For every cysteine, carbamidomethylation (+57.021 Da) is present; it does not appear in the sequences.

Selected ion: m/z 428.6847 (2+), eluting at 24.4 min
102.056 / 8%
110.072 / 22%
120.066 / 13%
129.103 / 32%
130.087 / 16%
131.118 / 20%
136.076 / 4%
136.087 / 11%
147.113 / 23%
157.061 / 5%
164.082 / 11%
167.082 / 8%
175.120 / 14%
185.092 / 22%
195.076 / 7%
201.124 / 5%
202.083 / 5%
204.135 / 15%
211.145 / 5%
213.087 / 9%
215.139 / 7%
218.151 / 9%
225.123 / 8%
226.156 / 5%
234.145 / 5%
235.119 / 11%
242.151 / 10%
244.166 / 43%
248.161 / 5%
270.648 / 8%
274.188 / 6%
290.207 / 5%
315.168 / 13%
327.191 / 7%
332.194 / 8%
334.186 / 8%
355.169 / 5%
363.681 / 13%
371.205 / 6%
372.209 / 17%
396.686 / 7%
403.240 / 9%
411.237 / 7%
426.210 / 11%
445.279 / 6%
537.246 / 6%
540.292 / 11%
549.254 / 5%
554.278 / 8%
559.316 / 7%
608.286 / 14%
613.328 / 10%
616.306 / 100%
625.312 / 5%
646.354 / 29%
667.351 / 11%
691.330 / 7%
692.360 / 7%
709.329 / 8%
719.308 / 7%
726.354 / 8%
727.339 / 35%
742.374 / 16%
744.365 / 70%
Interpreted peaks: nothing assigned
Peptide: unassigned
Measured neutral mass: 855.355 Da

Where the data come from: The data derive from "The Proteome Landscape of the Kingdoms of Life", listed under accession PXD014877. Experimental condition: organism: Gallus gallus; fraction: high-pH fraction 7. The enzyme used for digestion was trypsin. The instrument was Q Exactive, and the fragmentation method was HCD.